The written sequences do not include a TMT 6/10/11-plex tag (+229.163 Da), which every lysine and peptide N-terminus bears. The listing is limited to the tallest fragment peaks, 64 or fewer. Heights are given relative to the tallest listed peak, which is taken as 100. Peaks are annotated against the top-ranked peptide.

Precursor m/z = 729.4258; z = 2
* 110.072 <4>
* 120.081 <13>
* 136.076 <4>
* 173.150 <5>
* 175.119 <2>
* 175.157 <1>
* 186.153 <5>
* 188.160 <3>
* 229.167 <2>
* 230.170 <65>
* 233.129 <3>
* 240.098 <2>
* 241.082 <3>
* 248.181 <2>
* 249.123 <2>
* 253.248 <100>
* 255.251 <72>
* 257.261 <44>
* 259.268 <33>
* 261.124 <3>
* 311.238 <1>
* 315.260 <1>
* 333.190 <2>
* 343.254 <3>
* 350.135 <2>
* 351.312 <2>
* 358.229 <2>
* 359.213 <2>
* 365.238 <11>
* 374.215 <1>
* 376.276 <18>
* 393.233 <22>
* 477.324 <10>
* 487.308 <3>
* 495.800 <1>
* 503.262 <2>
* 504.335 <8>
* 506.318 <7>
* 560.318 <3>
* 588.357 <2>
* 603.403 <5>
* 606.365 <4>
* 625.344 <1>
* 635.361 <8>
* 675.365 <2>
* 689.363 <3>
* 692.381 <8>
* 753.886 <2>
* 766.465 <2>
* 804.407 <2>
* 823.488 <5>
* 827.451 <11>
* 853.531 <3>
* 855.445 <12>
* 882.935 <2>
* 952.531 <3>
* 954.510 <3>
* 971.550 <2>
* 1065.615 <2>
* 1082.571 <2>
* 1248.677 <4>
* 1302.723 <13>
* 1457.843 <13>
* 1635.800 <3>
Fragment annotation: 376.276 [y1] | 504.335 [y2] | 603.403 [y3] | 766.465 [y4] | 823.488 [y5] | 952.531 [y6] | 1065.615 [y7] | 393.233 [b1] | 506.318 [b2] | 635.361 [b3] | 692.381 [b4] | 855.445 [b5] | 954.510 [b6] | 1082.571 [b7] | 487.308 [y2-NH3] | 365.238 [a1] | 827.451 [a5] | 1457.843 [parent] | 350.135 [int. EGY] | 136.076 [imm(Y)] | 230.170 [cleaved tag]
Proposed peptides:
1) YIEGYVQK, 0.99
Elemental formula: C63[13C]8H110N12[15N]2O18; Calculated monoisotopic mass: 1456.8332 Da; Mass error: +2.7 ppm; Explained intensity: 37%; Bonds covered: 7 of 7; Precursor neutral mass: 1456.837 Da; Residues the ladder does not order: none

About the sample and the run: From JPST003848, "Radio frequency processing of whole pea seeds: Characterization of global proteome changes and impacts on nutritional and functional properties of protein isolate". Sample origin: Lathyrus oleraceus subsp. oleraceus. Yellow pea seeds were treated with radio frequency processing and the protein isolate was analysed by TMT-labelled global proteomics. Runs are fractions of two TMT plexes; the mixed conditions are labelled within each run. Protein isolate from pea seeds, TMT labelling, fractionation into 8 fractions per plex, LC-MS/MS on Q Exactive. Peptides were generated by digestion with trypsin. Source instrument: Q Exactive.